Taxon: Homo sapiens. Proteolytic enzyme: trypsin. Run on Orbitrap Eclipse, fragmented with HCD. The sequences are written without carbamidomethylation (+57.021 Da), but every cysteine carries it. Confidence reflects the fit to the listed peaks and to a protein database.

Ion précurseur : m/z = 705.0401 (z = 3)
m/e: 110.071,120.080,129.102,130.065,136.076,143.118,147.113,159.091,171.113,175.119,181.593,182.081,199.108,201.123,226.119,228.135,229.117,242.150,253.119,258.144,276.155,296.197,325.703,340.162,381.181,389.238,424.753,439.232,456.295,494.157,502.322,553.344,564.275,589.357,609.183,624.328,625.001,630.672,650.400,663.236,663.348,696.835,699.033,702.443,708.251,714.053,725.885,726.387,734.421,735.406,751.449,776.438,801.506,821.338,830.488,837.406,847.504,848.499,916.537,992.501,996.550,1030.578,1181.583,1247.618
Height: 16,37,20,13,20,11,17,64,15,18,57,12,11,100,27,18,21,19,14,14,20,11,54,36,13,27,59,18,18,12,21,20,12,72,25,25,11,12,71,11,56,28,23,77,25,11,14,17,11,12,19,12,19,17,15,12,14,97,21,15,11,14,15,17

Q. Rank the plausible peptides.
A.
1. (pyro)-QLPQNVLDTSWPTPPPALR - confident, 99%

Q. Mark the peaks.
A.
159.091 Imm-W
175.119 y1
325.703 y6^2
340.162 int(PQN)
424.753 y8^2
439.232 int(PQNV)
456.295 y4
553.344 y5
564.275 b5
650.400 y6
663.348 b6
699.033 p-H2O^3
725.885 y13^2
726.387 y13^2+i
734.421 y7-NH3
751.449 y7
776.438 b7
830.488 y8-H2O
848.499 y8
992.501 b9
1247.618 b11-H2O

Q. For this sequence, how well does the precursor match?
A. The theoretical m/z is 705.0407, which gives an error of -0.9 ppm.

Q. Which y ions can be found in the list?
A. y1, y4, y5, y6, y7, y8 and y13.